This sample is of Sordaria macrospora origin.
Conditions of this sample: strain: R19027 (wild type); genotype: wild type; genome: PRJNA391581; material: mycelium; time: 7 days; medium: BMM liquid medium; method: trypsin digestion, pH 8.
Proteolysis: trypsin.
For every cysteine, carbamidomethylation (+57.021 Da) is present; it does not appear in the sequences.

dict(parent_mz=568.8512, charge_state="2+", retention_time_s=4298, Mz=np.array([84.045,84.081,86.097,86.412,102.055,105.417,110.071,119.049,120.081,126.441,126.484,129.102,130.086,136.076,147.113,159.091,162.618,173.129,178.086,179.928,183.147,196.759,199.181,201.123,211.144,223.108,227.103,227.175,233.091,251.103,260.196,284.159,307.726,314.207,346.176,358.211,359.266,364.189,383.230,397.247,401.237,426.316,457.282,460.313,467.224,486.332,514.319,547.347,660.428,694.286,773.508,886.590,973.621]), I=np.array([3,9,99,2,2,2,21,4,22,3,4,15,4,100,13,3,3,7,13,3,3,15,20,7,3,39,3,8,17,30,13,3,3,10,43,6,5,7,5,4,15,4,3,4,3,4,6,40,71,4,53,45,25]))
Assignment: YSLLLSTVLK
Estimated probability: 0.99
Other candidates: none found
Modifications: none
Theoretical neutral mass: 1135.6853 Da
Precursor mass error: +2.3 ppm
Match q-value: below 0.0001
From protein: Rho1 guanine nucleotide exchange factor 3 (SMACR_05037, A0A8S9A251)
What each peak is: 136.08 [imm(Y)] | 86.10 [imm(L/I)] | 660.43 [y6] | 773.51 [y7] | 886.59 [y8] | 346.18 [b3-H2O] | 547.35 [y5] | 223.11 [a2] | 251.10 [b2] | 973.62 [y9] | 199.18 [internal-LL-CO] | 233.09 [b2-H2O] | 401.24 [internal-LSTV] | 129.10 [y1-H2O] | 260.20 [y2] | 147.11 [y1] | 314.21 [internal-SLL] | 84.08 [imm(K-NH3)] | 227.18 [internal-LL] | 201.12 [internal-SL] | 364.19 [b3] | 173.13 [internal-SL-CO] | 359.27 [y3] | 130.09 [y1-NH3] | 460.31 [y4]